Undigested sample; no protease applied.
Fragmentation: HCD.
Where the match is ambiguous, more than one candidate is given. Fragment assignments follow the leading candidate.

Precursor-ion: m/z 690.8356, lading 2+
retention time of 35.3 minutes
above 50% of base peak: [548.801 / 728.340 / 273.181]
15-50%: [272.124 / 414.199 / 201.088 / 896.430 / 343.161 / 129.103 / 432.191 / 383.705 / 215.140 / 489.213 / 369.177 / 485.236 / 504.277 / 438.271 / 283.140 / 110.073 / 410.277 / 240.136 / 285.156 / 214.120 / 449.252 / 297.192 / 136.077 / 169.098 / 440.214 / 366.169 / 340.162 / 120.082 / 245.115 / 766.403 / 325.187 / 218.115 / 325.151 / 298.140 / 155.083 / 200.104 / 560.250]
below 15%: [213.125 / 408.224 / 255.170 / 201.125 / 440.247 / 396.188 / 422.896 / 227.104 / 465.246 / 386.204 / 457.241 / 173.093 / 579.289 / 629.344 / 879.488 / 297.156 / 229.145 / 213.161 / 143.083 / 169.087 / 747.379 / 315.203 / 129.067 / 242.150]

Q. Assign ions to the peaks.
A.
- y4, 432.191
- y5 +G, 489.213
- y6 +A, 560.250
- y8 +PA, 728.340
- y10 +PA, 896.430
- b2 +AE, 201.088
- b3 +A, 272.124
- b4 +A, 343.161
- b5 +A, 414.199
- b6 +A, 485.236
- b4-H2O, 325.151
- b5-H2O, 396.188
- a2, 173.093
- a5, 386.204
- a6, 457.241
- int. AAG, 200.104
- int. AAA, 214.120
- int. AAP, 240.136
- int. PGQ, 283.140
- int. AAAA, 285.156
- int. PAAG, 297.156
- int. GPGQ, 340.162
- int. PAPAA, 408.224
- int. PAPAAG, 465.246

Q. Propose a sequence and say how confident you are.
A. AEAAAAPAPAAGPGQM
ID confidence: near certain, 99%
Could also be: -

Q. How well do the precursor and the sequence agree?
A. theoretical_mz=690.8325; error=+4.6 ppm.

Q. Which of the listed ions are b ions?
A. b2, b3, b4, b5 and b6.

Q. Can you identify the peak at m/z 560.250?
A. m/z 560.250 is identified as y6, representing the last 6 residues (AGPGQM), charge 1+.

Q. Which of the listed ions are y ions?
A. y4, y5, y6, y8 and y10.